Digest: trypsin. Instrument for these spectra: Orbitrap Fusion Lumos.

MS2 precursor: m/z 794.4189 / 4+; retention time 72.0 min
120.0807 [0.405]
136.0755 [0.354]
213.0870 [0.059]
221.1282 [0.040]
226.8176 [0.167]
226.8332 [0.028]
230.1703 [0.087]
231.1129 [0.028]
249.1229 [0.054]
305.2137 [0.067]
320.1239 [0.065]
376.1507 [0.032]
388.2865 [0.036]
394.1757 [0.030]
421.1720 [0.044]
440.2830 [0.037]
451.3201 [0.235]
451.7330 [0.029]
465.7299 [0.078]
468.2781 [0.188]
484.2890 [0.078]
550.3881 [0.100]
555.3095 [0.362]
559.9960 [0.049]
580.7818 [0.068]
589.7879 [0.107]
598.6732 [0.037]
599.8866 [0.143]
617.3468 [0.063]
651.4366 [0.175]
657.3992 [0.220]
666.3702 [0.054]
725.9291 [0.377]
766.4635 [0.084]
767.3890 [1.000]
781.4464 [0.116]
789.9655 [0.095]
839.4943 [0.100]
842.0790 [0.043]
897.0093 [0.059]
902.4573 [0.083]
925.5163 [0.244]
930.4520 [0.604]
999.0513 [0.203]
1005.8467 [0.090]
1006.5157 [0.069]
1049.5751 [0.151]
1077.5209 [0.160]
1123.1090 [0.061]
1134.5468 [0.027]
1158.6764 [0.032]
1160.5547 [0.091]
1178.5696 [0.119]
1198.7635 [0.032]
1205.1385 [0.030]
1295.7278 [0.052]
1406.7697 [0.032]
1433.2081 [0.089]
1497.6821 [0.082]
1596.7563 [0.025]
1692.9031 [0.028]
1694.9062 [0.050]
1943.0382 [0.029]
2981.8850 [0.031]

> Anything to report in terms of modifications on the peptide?
Yes. Mods: a TMTpro tag on the N-terminus, a TMTpro tag on K15 and a TMTpro tag on K19.

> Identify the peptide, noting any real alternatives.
{"(tmtpro)-YSPDYFTFGDVQHDK(tmtpro)DTVK(tmtpro)": "99%"}

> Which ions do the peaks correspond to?
imm. F: 120.0807
imm. Y: 136.0755
internal PD: 213.0870
internal FT-CO: 221.1282
internal FT-H2O: 231.1129
internal FT: 249.1229
intact tag: 305.2137
internal FGD: 320.1239
internal PDY: 376.1507
internal TFGD: 421.1720
a1: 440.2830
y1: 451.3201
b1: 468.2781
y7³⁺: 484.2890
y2: 550.3881
b2: 555.3095
y9³⁺: 559.9960
y5²⁺: 599.8866
y11³⁺: 617.3468
y3: 651.4366
y6²⁺: 657.3992
y12³⁺: 666.3702
y7²⁺: 725.9291
y4: 766.4635
b4: 767.3890
y8-NH3²⁺: 781.4464
y8²⁺: 789.9655
y9²⁺: 839.4943
b16³⁺: 842.0790
y10²⁺: 897.0093
a5: 902.4573
y11²⁺: 925.5163
b5: 930.4520
y12²⁺: 999.0513
y13²⁺: 1049.5751
b6: 1077.5209
y14²⁺: 1123.1090
b7-H2O: 1160.5547
b7: 1178.5696
y5: 1198.7635
b10: 1497.6821
b11: 1596.7563

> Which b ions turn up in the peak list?
b1, b2, b4, b5, b6, b7, b10, b11 and b16.